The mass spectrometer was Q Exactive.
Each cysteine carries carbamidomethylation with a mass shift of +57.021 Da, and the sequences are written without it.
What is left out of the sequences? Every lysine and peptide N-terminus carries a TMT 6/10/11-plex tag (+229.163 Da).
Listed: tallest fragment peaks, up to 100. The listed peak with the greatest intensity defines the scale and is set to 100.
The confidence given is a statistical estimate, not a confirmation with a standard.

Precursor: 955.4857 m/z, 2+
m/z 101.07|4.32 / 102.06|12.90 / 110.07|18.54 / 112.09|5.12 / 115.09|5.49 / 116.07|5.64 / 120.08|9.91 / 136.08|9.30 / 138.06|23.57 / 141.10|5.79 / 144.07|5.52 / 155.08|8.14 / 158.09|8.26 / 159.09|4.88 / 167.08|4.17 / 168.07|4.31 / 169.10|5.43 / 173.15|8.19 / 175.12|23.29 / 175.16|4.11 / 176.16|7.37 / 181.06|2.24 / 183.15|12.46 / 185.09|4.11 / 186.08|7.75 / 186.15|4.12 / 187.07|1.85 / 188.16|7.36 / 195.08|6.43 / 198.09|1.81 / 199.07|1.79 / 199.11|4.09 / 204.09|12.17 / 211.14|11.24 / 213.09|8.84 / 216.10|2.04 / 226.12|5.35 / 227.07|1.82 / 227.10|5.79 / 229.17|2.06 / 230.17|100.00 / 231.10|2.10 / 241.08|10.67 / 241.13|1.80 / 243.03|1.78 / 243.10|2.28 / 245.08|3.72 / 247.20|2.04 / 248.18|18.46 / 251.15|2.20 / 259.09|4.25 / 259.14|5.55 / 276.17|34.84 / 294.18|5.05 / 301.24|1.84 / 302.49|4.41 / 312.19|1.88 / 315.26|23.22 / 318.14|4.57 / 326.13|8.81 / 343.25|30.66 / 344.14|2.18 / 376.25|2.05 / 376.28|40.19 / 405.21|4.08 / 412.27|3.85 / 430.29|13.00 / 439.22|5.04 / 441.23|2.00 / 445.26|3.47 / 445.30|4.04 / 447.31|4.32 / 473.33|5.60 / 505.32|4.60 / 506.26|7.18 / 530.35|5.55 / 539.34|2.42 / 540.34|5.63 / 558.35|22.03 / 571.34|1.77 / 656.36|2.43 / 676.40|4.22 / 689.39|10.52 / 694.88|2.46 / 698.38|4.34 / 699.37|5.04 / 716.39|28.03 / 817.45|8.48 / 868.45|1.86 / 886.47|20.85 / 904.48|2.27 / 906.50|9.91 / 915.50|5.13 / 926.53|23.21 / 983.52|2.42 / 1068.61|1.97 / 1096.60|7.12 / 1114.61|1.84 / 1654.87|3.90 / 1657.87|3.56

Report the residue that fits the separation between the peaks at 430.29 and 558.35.
The gap amounts to 128.06; the matching residue is glutamine (Q) at residue mass 128.06.

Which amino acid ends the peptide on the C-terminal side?
Arginine, symbol R.

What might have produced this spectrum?
LSQMQS(ph)PIPLTETR
Match confidence: 99%
Also possible: none close

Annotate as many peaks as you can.
intact tag: 230.17
y2+: 276.17
b1+: 343.25
y6+: 716.39
y1+: 175.12
a1+: 315.26
y8+: 926.53
b3+: 558.35
b6-H3PO4+: 886.47
b2+: 430.29
Imm-E: 102.06
b4+: 689.39
prec-H3PO4++: 906.50
b5+: 817.45
y1-NH3+: 158.09
y4+: 506.26
b8-H3PO4+: 1096.60
b3-H2O+: 540.34
a3+: 530.35
y2-NH3+: 259.14
Imm-R-NH3: 112.09
int. PLT-H2O: 294.18
y6-NH3+: 699.37
y6-H2O+: 698.38
Imm-Q: 101.07
y3+: 405.21
b2-H2O+: 412.27
b7-H3PO4+: 983.52
int. PLTE: 441.23
int. PLT: 312.19

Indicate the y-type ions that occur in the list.
y1, y2, y3, y4, y6 and y8.